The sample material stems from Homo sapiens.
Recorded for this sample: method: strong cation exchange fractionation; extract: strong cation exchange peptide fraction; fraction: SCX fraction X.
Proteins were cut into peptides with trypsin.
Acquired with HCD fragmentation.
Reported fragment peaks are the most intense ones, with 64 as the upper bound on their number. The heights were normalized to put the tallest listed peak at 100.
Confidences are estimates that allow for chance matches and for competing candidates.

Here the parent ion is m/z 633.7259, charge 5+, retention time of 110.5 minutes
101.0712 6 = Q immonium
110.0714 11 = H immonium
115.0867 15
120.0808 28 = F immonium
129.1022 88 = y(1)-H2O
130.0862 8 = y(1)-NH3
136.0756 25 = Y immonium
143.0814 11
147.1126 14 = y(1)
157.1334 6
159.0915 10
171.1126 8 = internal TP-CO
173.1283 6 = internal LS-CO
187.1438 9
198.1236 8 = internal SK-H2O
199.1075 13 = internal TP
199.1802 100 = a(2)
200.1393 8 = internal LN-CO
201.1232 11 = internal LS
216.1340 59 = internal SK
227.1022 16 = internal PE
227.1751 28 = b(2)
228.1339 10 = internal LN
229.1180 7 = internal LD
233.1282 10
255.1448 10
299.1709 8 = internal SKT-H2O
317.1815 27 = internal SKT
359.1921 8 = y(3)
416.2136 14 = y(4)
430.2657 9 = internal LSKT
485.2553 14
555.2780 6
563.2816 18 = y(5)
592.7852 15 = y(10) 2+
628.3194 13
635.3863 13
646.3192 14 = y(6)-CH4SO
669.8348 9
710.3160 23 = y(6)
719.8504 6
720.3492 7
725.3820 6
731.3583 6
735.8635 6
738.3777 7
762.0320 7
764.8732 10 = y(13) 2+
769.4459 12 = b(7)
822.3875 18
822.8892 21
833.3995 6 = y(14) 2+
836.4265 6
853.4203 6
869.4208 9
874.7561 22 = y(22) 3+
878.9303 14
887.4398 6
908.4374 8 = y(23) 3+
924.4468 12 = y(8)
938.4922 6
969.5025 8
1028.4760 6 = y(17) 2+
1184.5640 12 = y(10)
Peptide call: LLSKTPELNLDQFHDKTPYTIM(ox)FGPDK
Posterior probability: 99%
Mods: oxidation on M22; Molecular formula: C144H222N34O44S; Calculated mass: 3163.5900 Da; Mass error: +1.0 ppm; Matched intensity: 72%; Measured neutral mass: 3163.593 Da; Residues the ladder does not order: S3-K4, P6-E7, L8-L10, D11-F13, D15-T17, P18-Y19, T20-I21, P25-D26